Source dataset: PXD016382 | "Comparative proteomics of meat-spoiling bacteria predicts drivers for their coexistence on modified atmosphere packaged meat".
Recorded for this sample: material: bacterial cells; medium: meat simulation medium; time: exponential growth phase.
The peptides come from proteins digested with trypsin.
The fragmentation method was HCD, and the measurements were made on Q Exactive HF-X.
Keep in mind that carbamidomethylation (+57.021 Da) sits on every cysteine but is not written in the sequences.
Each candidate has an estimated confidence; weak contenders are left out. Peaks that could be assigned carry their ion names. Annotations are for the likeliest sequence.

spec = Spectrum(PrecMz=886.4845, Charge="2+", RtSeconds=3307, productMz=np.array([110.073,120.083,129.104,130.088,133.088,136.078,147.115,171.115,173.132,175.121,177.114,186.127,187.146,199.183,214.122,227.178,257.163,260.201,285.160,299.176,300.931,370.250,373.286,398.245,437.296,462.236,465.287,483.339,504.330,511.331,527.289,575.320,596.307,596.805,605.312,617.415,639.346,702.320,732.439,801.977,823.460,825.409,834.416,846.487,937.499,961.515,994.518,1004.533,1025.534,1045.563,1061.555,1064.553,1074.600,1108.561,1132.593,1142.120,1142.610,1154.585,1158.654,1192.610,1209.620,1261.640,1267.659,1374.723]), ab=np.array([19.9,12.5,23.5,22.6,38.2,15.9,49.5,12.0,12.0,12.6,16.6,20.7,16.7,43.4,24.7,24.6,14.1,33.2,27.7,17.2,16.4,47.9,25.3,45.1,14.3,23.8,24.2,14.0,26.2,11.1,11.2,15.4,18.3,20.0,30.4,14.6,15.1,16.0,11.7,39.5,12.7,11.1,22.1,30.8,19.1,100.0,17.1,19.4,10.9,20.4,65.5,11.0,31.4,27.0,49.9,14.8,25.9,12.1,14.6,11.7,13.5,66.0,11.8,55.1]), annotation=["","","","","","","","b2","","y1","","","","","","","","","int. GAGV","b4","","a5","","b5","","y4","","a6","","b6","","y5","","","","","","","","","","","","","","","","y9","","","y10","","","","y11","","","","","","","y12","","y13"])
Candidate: LGAGVIEAGGLCVIGTER (prob. 0.99)
PTMs: only the fixed ones; Elemental formula: C75H130N22O25S; Theoretical neutral mass: 1770.9298 Da; Cleavages seen: 10 of 17; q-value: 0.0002